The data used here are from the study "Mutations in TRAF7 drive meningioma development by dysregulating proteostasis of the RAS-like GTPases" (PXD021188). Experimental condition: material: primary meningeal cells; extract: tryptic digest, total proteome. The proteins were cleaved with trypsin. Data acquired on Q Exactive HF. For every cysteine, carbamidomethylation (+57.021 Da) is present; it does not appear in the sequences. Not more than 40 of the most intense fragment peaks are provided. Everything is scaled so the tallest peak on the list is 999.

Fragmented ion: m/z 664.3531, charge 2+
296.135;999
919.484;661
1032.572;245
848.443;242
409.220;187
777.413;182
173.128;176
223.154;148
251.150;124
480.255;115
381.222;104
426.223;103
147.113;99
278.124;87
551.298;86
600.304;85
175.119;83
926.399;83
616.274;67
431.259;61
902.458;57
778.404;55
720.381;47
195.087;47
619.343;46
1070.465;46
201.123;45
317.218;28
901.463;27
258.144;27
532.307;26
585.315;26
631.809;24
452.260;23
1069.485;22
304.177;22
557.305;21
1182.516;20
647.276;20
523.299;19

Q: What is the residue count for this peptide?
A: Length: 14 residues.

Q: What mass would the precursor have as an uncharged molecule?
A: The expression (m/z − 1.00728) × 2 evaluates to 1326.692 Da.

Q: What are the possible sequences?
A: {"TGHIAAGTSTNGIK": "high"}

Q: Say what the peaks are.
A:
147.113 y1
317.218 y3
431.259 y4
532.307 y5
619.343 y6
720.381 y7
777.413 y8
848.443 y9
919.484 y10
1032.572 y11
585.315 y12(2+)
296.135 b3
409.220 b4
480.255 b5
551.298 b6
901.463 y10-H2O
902.458 y10-NH3
278.124 b3-H2O
381.222 a4
452.260 a5
523.299 a6
195.087 internal GH
223.154 internal HI-CO
251.150 internal HI